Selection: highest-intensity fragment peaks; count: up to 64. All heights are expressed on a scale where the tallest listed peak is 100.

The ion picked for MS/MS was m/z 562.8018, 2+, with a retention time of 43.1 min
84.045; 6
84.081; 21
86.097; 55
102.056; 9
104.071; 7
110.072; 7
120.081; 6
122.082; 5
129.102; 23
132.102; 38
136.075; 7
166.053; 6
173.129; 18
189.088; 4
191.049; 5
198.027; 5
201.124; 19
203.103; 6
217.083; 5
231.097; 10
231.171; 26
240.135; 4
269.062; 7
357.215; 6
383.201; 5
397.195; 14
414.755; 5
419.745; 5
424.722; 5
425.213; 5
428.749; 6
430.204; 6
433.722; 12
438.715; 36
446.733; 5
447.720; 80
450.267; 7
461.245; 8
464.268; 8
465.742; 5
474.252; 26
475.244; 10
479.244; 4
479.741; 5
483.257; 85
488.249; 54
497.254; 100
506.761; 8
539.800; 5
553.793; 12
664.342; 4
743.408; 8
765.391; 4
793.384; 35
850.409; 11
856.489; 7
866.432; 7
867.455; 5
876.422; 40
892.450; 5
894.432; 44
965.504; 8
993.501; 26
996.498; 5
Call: KERSYETVL
Chance of being right: 99%
Close rivals: none close
Formula: C49H81N13O17
Calculated mass: 1123.5873 Da
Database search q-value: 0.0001
From protein: Receptor expression-enhancing protein 4 (REEP4, Q9H6H4)
Location: 111-119
Order not shown by the fragments: R3-Y5
Explained peaks: 84.05 -> imm. E-H2O, 84.08 -> imm. K-NH3, 86.10 -> imm. L/I, 102.06 -> imm. E, 132.10 -> y1, 136.08 -> imm. Y, 173.13 -> internal-TV-CO, 201.12 -> internal-TV, 203.10 -> internal-ET-CO, 231.10 -> internal-ET, 231.17 -> y2, 240.14 -> b2-H2O, 397.20 -> b6^2+, 438.72 -> b7-H2O^2+, 447.72 -> b7^2+, 488.25 -> b8-H2O^2+, 497.25 -> b8^2+, 553.79 -> prec-H2O^2+, 664.34 -> b5, 765.39 -> a6, 793.38 -> b6, 866.43 -> a7, 867.46 -> y7, 876.42 -> b7-H2O, 894.43 -> b7, 965.50 -> a8, 993.50 -> b8, 996.50 -> y8

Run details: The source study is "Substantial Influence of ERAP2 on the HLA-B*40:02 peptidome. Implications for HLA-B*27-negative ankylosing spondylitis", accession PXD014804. The sample was sourced from Homo sapiens. The sample: strain: HMy2.C1R transfected with HLA-B*40:02; material: B lymphoblastoid cells; extract: HLA class I-bound peptides (W6/32 immunoaffinity, acid elution). Note that the peptides were measured with no protease digestion. Acquired on Q Exactive with HCD.